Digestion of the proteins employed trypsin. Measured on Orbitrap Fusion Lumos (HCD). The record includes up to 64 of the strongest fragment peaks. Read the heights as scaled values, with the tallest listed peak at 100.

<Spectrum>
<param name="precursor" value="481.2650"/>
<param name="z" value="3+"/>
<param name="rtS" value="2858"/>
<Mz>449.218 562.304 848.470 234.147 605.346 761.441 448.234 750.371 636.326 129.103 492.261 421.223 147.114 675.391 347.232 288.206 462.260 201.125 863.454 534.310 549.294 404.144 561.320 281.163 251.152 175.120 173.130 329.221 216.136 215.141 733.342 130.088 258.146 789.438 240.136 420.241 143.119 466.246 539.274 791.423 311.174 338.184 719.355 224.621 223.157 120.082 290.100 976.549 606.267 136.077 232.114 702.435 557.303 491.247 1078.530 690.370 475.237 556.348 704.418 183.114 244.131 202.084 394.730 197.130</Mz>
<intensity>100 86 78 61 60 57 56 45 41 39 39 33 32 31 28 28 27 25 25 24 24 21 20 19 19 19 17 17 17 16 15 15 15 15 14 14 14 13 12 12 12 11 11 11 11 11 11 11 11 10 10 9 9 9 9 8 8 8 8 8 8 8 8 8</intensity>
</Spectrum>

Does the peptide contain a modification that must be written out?
No.

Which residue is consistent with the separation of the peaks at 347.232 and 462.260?
Difference 115.028, in line with aspartate (D) (residue mass 115.027).

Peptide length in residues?
A total of 13 residues.

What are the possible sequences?
QSIHLLNSSDISK, probability 99%

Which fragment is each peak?
129.103 is y1-18 | 130.088 is y1-17 | 147.114 is y1 | 202.084 is int. NS | 216.136 is y2-18 | 223.157 is int. IH-28 | 224.621 is b4-18(2+) | 234.147 is y2 | 251.152 is int. IH | 281.163 is b5-18(2+) | 290.100 is int. SSD | 311.174 is b3-18 | 329.221 is y3-18 | 347.232 is y3 | 394.730 is b7-18(2+) | 404.144 is int. NSSD | 448.234 is b4-18 | 449.218 is b4-17 | 462.260 is y4 | 466.246 is b4 | 539.274 is b10-18(2+) | 549.294 is y5 | 557.303 is y10(2+) | 561.320 is b5-18 | 562.304 is b5-17 | 636.326 is y6 | 675.391 is b6-17 | 733.342 is y7-17 | 750.371 is y7 | 789.438 is b7-17 | 863.454 is y8 | 976.549 is y9 | 1078.530 is b10-17
Apparently also in the isolation window: ISGVIGPYR/2 at m/z 481.28, with 175.120 is y1 | 201.125 is b2 | 258.146 is b3 | 338.184 is y2 | 492.261 is y4 | 605.346 is y5 | 704.418 is y6 | 761.441 is y7 | 848.470 is y8